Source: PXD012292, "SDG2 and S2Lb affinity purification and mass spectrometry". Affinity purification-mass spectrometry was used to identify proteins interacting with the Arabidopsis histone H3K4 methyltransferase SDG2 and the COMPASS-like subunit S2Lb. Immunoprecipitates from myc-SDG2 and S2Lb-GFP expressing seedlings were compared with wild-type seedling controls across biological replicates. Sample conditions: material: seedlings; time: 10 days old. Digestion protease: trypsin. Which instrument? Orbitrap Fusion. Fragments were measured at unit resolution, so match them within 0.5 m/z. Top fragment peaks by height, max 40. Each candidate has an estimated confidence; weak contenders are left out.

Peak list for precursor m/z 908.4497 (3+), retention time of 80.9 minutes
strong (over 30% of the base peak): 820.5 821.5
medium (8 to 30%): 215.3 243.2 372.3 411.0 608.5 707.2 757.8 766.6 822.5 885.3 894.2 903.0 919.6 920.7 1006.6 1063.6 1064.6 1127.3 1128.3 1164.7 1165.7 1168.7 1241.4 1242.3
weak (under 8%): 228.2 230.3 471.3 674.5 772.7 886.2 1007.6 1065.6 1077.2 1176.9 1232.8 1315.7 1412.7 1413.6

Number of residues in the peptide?
Length: 25 residues.

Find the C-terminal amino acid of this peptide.
That is lysine (K).

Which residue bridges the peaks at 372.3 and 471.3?
The interval measures 99.0 and matches valine (V), residue mass 99.1.

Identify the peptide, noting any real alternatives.
LEEVTIFHANSNGFTGSVPDFSNLK (99%)

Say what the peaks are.
y7 = 820.5, y7 M+1 = 821.5, y10 = 1063.6, y11 = 1164.7, y7^2+ = 411.0, b2 = 243.2, y10 M+1 = 1064.6, y11 M+1 = 1165.7, b3 = 372.3, a2 = 215.3, b17^2+ = 903.0, y21^2+ = 1127.3, y23^2+ = 1241.4, b17-H2O^2+ = 894.2, y8 = 919.6, y5 = 608.5, b13^2+ = 707.2, y9 = 1006.6, y22^2+ = 1176.9, b4 = 471.3, y9 M+1 = 1007.6, b13 = 1412.7, b13 M+1 = 1413.6

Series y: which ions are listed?
y5, y7, y8, y9, y10, y11, y21, y22 and y23.

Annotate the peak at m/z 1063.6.
Ion y10 is the peak at m/z 1063.6: the last 10 residues (GSVPDFSNLK), charge 1+.

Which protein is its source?
Leucine-rich repeat (LRR) family protein (AN1_LOCUS4092, A0A654EST8), residues 198 to 222 (shared; other genes: 4).